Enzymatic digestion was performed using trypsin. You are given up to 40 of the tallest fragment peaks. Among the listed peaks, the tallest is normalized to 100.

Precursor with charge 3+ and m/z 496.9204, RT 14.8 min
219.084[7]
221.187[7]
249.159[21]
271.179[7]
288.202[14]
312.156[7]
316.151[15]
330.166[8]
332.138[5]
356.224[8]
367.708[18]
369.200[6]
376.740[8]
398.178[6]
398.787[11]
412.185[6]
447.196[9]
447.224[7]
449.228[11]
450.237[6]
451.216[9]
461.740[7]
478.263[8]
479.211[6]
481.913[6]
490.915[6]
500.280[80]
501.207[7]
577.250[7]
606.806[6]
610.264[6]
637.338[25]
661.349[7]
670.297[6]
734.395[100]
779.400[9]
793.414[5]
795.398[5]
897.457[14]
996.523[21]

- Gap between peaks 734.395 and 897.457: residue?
  Delta = 163.062; match: tyrosine (Y) (residue mass 163.063).

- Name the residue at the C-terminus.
  It is arginine (R).

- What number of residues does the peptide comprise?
  12 residues in total.

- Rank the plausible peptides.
  YLSEVYPHPDLR
Confidence in the match: almost certain, 99%

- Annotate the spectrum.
  249.159: a2 | 271.179: y2-NH3 | 288.202: y2 | 312.156: internal LSE-H2O | 316.151: internal SEV | 330.166: internal LSE | 447.196: internal PHPD | 449.228: y7 2+ | 479.211: internal SEVY | 490.915: prec-H2O 3+ | 500.280: y4 | 606.806: y10 2+ | 637.338: y5 | 734.395: y6 | 897.457: y7 | 996.523: y8

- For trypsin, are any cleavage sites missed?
  No.

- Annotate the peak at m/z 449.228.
  For m/z 449.228, the assignment is y7 2+: the last 7 residues (YPHPDLR), charge 2+.

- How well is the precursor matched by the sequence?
  Calculated m/z: 496.9209; error: -1.0 ppm.